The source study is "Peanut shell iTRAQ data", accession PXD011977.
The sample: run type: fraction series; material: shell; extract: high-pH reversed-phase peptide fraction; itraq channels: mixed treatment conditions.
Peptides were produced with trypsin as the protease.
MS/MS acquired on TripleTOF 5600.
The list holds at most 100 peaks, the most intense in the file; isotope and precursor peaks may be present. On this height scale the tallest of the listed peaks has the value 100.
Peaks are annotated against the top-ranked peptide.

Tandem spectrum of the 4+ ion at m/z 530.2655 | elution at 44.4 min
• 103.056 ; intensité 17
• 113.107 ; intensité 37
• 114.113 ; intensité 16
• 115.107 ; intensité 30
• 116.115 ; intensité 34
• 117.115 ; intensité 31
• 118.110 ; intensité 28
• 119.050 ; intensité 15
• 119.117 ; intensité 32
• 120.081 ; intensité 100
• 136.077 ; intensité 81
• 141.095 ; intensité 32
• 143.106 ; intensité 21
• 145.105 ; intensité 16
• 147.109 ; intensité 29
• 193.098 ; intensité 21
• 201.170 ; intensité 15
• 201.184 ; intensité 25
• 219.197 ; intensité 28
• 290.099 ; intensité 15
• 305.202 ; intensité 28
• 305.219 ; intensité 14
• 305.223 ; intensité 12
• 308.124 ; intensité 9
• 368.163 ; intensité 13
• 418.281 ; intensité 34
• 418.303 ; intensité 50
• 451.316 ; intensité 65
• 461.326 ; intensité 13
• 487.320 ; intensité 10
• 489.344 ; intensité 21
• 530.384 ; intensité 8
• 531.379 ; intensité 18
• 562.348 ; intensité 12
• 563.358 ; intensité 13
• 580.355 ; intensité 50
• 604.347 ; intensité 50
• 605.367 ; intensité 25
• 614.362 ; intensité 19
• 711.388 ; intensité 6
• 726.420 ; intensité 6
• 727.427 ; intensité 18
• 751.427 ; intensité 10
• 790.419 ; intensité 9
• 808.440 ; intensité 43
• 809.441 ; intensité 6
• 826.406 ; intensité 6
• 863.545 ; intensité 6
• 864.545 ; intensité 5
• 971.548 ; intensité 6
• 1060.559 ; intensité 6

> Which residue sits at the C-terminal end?
Lysine [K].

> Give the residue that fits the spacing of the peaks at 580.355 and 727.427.
They sit 147.072 apart, and that matches phenylalanine (F) (residue mass 147.068).

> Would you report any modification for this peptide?
The answer is yes: an iTRAQ 8-plex tag on the N-terminus and an iTRAQ 8-plex tag on K13.

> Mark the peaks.
451.32 y_1, 580.36 y_2, 727.43 y_3, 418.30 b_1, 604.35 b_3, 751.43 b_4, 808.44 b_5, 562.35 y_2-H2O, 290.10 int(SSD), 308.12 int(GYS), 136.08 immonium Y, 113.11 tag reporter, 114.11 tag reporter, 115.11 tag reporter, 116.12 tag reporter, 117.12 tag reporter, 118.11 tag reporter, 119.12 tag reporter, 809.44 b_5 iso1

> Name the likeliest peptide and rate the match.
[+304.2054]-LADFGYSSDMFEK[+304.2054] (prob. 99%)

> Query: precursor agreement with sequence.
The theoretical m/z is 530.2723, which gives an error of -12.8 ppm.

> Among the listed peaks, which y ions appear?
y1, y2 and y3.

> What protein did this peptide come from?
Methyltransferase (Ahy_A09g043400, A0A445BI49), residues 430 to 442; it is shared, with other genes numbering 2.